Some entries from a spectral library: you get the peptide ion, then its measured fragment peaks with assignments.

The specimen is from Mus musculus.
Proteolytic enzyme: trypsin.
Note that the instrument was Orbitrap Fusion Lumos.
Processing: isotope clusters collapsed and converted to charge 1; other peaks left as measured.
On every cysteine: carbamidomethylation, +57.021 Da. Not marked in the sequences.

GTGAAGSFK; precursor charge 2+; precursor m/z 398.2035
777.3861   6 | 738.3724   1 y8 | 720.3712   1 y8-H2O | 637.3304   100 y7 | 619.3196   10 y7-H2O | 602.2936   3
601.3126   2 | 580.3095   27 y6 | 562.2983   2 y6-H2O | 545.2700   1 | 509.2721   87 y5 | 491.2582   6 y5-H2O
484.2161   2 b7-H2O | 473.2164   7 | 466.2057   4 | 463.2294   3 | 455.2006   2 | 446.2047   4
445.2199   4 | 438.2352   75 y4 | 428.1935   4 | 420.2245   15 y4-H2O | 416.1923   4 | 385.1871   2
381.2140   27 y3 | 363.2044   3 y3-H2O | 359.1722   4 | 345.1568   7 | 340.1624   4 b5-H2O | 335.1719   6
326.1463   10 | 317.1618   7 | 316.1624   5 | 299.1347   5 | 294.1817   54 y2 | 287.1350   6 b4
279.1096   5 | 276.1709   9 y2-H2O | 274.1191   7 | 269.1249   10 b4-H2O | 259.1411   6 a4 | 246.1295   2
242.1142   5 | 241.1299   6 | 235.1080   2 internal-SF | 231.1493   1 | 231.1133   3 | 230.1138   3 internal-TGA
229.1296   2 | 224.1030   3 | 216.0982   12 b3 | 215.1142   2 | 212.1031   5 internal-TGA-H2O | 208.0715   3
207.1130   6 internal-SF-CO | 200.1032   5 internal-GAA | 198.0875   41 b3-H2O | 186.0875   1 | 185.0922   4 | 180.0769   12
171.0765   2 | 170.0926   4 | 167.0815   1 | 159.0765   38 b2 | 157.0972   2 | 155.0817   4
153.0659   6 | 147.1129   35 y1 | 146.0927   1 | 145.0612   2 internal-GS | 143.1177   1 | 143.0816   3 internal-AA
141.0659   30 b2-H2O | 137.0347   4 | 131.0815   61 a2 | 130.0863   16 y1-NH3 | 129.1023   25 y1-H2O | 129.0659   9 internal-GA
127.0870   1 | 120.0808   20 immonium F | 115.0867   1 internal-AA-CO | 113.0709   32 | 109.0396   1 | 101.0709   6 internal-GA-CO
96.0443   6 | 86.0600   12
Match confidence: very high

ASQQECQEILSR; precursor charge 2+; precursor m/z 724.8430
1448.8046   25 | 1273.5928   8 y10-NH3 | 1162.5509   72 y9 | 1145.5233   17 y9-NH3 | 1034.4918   100 y8 | 1016.4791   9 y8-H2O
905.4497   76 y7 | 815.3918   8 | 745.4211   23 y6 | 728.3881   7 y6-NH3 | 636.8032   34 y10-H2O^2 | 628.2906   15
617.3641   23 y5 | 586.7951   7 | 572.7826   8 y9-H2O^2 | 497.0847   9 | 488.3204   25 y4 | 446.1976   9
443.2608   6 | 375.2359   44 y3 | 372.2252   9 | 369.9644   6 | 315.2044   6 | 304.1611   8
279.1313   8 | 262.1516   23 y2 | 260.0381   7 | 258.1099   6 internal-QE | 257.1245   8 internal-QQ | 240.0978   16 internal-QE-H2O
239.1147   8 | 216.0975   10 internal-SQ | 210.0252   10 | 198.7077   5 | 179.3862   6 | 178.2891   11
178.0532   36 | 175.1185   15 y1 | 169.0961   6 | 160.0429   11 | 149.8394   5 | 129.1026   5
Match confidence: very high

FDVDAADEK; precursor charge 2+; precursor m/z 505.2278
1238.6722   8 | 1068.4490   49 | 1050.4349   11 | 1040.4580   8 | 1023.4272   10 | 1018.5887   53
961.5687   6 | 954.4187   3 | 954.4089   21 | 908.4023   17 | 862.3772   37 y8 | 839.3791   10
811.3165   6 | 781.3585   24 | 776.4836   3 | 747.3521   49 y7 | 706.3564   16 | 695.3237   11
688.3441   6 | 677.4109   3 | 674.2547   3 | 648.2840   54 y6 | 630.2664   5 y6-H2O | 593.2714   33
591.8282   6 | 575.2601   7 | 536.2480   9 | 533.2563   35 y5 | 532.3271   19 | 532.2595   7
526.7141   3 | 502.1803   3 | 498.5952   3 | 472.2043   7 | 462.2197   17 y4 | 444.2080   4 y4-H2O
435.2019   15 | 427.1838   3 | 401.1678   5 internal-DVDA | 395.2023   5 | 387.1546   3 | 373.1805   3
373.1342   12 internal-DAAD | 364.1652   25 | 330.1295   8 internal-DVD | 328.8955   3 | 316.1613   3 | 316.1149   4 internal-ADE
301.0601   4 | 296.9249   10 | 286.1398   7 internal-VDA | 276.1555   32 y2 | 275.1244   6 | 264.9539   6
263.1024   48 b2 | 258.1447   28 y2-H2O | 258.1080   10 internal-DAA | 249.1635   4 | 248.1598   3 | 245.0767   5
244.1648   4 | 240.1340   6 | 235.1073   46 a2 | 230.0763   4 | 217.0968   23 | 215.1390   3
215.1021   9 | 212.1026   6 | 210.0247   15 | 204.1337   11 | 203.0190   12 | 193.0970   3
193.0620   3 | 192.0145   3 | 191.1176   8 | 187.1072   10 | 187.0706   11 | 186.0870   3
183.0762   3 | 178.2858   3 | 178.0528   44 | 176.0193   5 | 175.1184   11 | 169.0969   4
160.0424   10 | 159.0913   3 | 159.0759   9 | 158.0916   3 | 155.0809   3 | 147.1124   16 y1
143.1177   12 | 141.0661   3 | 136.0753   22 | 133.0603   5 | 133.0425   6 | 130.0858   6 y1-NH3
129.1018   18 y1-H2O | 120.0803   100 immonium F | 110.0708   7 | 102.0545   11 immonium E
Match confidence: very high